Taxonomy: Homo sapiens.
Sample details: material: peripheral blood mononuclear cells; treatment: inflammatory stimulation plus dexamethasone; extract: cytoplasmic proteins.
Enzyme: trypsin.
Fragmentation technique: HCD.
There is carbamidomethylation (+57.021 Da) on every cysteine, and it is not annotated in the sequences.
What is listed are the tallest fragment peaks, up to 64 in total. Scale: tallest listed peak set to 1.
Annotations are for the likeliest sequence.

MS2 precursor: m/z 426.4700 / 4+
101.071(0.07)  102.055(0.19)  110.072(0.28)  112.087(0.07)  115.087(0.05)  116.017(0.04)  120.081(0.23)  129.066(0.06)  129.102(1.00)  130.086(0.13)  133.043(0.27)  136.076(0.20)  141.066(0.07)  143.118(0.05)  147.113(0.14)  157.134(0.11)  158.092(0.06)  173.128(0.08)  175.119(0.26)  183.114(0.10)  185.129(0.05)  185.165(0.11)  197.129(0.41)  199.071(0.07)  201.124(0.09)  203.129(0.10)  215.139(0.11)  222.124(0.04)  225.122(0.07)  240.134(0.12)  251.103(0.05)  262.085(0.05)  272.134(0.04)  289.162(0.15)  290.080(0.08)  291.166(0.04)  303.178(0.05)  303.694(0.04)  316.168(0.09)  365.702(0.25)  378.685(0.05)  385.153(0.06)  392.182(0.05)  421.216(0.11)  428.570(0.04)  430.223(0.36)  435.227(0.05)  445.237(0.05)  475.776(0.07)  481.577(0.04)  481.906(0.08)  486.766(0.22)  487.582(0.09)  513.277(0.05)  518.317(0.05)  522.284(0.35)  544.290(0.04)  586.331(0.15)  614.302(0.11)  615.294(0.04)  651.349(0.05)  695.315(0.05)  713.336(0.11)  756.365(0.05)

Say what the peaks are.
y1+ 175.12 | y2+ 289.16 | y5++ 316.17 | y6++ 365.70 | y7++ 430.22 | y8++ 486.77 | y9++ 522.28 | y10++ 586.33 | y12+++ 487.58 | y1-NH3+ 158.09 | y2-NH3+ 272.13 | y5-NH3+ 614.30 | y7-H2O++ 421.22 | y9-H2O++ 513.28 | b2-H2O+ 225.12 | b3-H2O+ 385.15 | b6-H2O+ 713.34 | b13-NH3++ 756.37 | a1+ 102.06 | a2+ 215.14 | immonium R-NH3 112.09 | immonium C(cam) 133.04

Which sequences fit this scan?
ELCEKAIEVGRENR
Confidence: secure, 99%

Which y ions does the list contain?
y1, y2, y5, y6, y7, y8, y9, y10 and y12.